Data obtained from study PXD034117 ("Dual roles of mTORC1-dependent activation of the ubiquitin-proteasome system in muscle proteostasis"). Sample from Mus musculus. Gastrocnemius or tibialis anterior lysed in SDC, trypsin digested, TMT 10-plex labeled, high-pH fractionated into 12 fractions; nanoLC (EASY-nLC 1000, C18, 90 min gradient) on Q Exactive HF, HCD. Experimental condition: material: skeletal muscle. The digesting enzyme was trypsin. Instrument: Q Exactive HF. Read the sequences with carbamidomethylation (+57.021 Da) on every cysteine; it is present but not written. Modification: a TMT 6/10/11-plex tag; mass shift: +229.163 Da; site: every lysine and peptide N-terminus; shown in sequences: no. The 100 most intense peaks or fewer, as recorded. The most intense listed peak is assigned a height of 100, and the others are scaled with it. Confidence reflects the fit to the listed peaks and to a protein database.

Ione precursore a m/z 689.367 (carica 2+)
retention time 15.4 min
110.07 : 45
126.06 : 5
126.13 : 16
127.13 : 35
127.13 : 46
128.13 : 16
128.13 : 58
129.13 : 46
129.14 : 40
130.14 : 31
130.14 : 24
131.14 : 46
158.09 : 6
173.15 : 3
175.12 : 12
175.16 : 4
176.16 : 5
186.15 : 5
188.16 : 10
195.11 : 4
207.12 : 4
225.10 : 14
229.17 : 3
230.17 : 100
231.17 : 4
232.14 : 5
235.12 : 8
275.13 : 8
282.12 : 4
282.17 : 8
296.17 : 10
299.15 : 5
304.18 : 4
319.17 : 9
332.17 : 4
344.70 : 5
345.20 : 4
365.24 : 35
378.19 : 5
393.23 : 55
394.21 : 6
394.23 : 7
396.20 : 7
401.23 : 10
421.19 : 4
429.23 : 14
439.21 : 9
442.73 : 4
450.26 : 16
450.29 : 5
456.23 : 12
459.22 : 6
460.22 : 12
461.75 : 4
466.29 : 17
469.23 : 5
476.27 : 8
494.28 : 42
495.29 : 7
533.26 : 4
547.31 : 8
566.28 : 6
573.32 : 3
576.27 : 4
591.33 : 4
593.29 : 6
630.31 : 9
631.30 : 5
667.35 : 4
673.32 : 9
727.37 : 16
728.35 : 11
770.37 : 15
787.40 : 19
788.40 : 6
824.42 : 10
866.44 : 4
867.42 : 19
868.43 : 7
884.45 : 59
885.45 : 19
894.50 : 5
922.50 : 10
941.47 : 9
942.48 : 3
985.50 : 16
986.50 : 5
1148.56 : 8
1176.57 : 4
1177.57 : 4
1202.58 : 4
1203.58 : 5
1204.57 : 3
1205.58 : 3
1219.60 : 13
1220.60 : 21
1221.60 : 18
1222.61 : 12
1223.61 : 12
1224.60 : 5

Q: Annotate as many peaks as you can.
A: y1 = 175.12, y2 = 232.14, y3 = 319.17, y4 = 456.23, y5 = 593.29, y7 = 787.40, y7^2 = 394.21, y8 = 884.45, y8^2 = 442.73, y9 = 985.50, b1 = 393.23, b2 = 494.28, b3 = 591.33, b6 = 922.50, b6^2 = 461.75, y1-17 = 158.09, y4-17 = 439.21, y5-17 = 576.27, y6-17 = 673.32, y7-17 = 770.37, y8-18 = 866.44, y8-17 = 867.42, b2-18 = 476.27, b3-18 = 573.32, a1 = 365.24, a2 = 466.29, a6 = 894.50, internal PP = 195.11, internal PH-28 = 207.12, internal HS = 225.10, internal PH = 235.12, internal HH = 275.13, internal HSG = 282.12, internal PPH = 332.17, internal PPPH = 429.23, internal PPHH = 469.23, internal PPPHH = 566.28, immonium H = 110.07, intact tag = 230.17, tag reporter = 126.13, tag reporter = 127.13, tag reporter = 127.13, tag reporter = 128.13, tag reporter = 128.13, tag reporter = 129.13, tag reporter = 129.14, tag reporter = 130.14, tag reporter = 130.14, tag reporter = 131.14, intact tag M+1 = 231.17, b1 M+1 = 394.23, b2 M+1 = 495.29, y7 M+1 = 788.40, y8-17 M+1 = 868.43, y8 M+1 = 885.45, y9 M+1 = 986.50

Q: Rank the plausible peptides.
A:
1. YTPPPHHSGR - 99%